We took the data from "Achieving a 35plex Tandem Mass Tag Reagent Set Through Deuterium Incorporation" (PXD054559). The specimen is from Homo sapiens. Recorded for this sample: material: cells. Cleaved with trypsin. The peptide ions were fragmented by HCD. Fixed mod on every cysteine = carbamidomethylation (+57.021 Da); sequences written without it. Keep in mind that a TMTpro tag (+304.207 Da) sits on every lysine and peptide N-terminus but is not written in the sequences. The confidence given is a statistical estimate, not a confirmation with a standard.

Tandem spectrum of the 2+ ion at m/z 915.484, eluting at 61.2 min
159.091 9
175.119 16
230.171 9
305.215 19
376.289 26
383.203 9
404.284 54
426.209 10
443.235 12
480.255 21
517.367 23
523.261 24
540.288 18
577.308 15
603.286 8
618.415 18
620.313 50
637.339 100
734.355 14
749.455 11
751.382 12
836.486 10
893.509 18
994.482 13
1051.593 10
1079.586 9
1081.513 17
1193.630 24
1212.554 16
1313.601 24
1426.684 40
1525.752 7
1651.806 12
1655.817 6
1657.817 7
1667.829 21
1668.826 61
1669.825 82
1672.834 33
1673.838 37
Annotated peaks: 159.091 W immonium; 175.119 y1; 305.215 cleaved tag; 376.289 a1; 404.284 b1; 426.209 y4-NH3; 443.235 y4; 517.367 b2; 523.261 y5-NH3; 540.288 y5; 618.415 b3; 620.313 y6-NH3; 637.339 y6; 734.355 y7-NH3; 749.455 b4; 751.382 y7; 836.486 b5; 893.509 b6; 994.482 y9; 1051.593 a7; 1079.586 b7; 1081.513 y10; 1193.630 b8; 1212.554 y11; 1313.601 y12; 1426.684 y13
Possible identities:
1) VLTMSGWNPPPGNR (confidence 99%)
PTMs: only the fixed ones
Intensity explained: 65%
Taxon: Homo sapiens